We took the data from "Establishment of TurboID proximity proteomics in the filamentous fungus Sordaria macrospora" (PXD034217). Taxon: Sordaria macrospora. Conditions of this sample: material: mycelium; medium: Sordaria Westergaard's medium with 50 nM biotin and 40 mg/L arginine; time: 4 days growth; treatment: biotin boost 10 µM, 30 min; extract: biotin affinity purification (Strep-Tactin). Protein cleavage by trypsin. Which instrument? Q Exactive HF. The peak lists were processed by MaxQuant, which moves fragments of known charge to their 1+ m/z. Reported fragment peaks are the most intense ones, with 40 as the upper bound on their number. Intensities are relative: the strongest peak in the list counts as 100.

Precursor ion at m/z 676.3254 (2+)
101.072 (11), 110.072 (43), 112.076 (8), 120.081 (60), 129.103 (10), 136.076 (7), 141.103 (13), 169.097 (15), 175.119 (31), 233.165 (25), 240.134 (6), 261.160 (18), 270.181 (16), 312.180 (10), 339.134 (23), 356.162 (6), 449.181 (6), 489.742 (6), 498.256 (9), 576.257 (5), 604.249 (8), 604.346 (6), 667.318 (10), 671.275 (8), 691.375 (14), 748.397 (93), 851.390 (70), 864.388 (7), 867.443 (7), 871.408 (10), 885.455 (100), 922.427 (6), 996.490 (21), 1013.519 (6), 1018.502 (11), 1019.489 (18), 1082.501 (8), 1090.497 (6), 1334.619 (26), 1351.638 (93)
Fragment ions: y1 +R (175.119); y6 (604.346); y7 +S (691.375); y8 +G (748.397); y9 +H (885.455); y10 +Q (1013.519); b2 +[Formyl]-YF (339.134); b4 +QH (604.249); y9-H2O (867.443); y10-NH3 (996.490); y10-H2O^2+ (498.256); b3-H2O (449.181); a4 (576.257); precursor-H2O^2+ (667.318); precursor (1351.638); imm. Q (101.072); imm. H (110.072); imm. F (120.081); imm. Y (136.076)
Candidate sequences:
1. [Formyl]-YFQHGSTASGLR (more likely than not)
Measured neutral mass: 1350.636 Da